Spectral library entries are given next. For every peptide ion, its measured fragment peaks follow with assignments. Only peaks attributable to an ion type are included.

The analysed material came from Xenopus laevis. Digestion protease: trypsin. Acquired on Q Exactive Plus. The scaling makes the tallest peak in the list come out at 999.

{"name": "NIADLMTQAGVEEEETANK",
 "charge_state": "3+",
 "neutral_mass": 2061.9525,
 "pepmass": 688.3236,
 "mzs": [200.139,228.133,261.155,300.155,414.195,433.238,562.282,673.320,820.369,949.416,1105.502,1176.552],
 "intensities": [999,312,119,121,86,144,115,90,133,134,267,137],
 "annotation": ["a2","b2","y2","internal IAD","b4","y4","y5","y6-H2O","y7","y8","y10","y11"]}
Confidence: almost certain, 99%

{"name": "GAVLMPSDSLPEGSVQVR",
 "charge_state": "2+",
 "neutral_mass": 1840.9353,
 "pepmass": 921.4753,
 "mzs": [175.119,228.134,300.119,313.224,341.217,387.153,444.263,472.256,500.238,645.367,685.850,871.462,984.557,1071.583,1186.614,1273.659,1370.693,1501.738],
 "intensities": [25,520,45,83,242,39,33,41,24,79,82,425,27,145,28,58,999,124],
 "annotation": ["y1","b3","internal PSD","a4","b4","internal PSDS","a5","b5","internal PSDSL","y6","y13²⁺","y8","y9","y10","y11","y12","y13","y14"]}
Confidence: almost certain, 99%

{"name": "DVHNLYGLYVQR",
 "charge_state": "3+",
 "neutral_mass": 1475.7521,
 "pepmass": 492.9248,
 "mzs": [110.072,136.076,175.119,201.627,252.109,286.151,303.178,352.161,402.246,438.210,466.205,548.283,551.294,565.309,579.290,678.391,735.414,742.347,799.380],
 "intensities": [104,999,241,36,30,124,267,117,502,30,393,31,103,693,229,36,245,36,199],
 "annotation": ["H immonium","Y immonium","y1","y3²⁺","internal HN","y2-NH3","y2","b3","y3","a4","b4","y4-NH3","a5","y4","b5","y5","y6","b6","b7"]}
Confidence: almost certain, 99%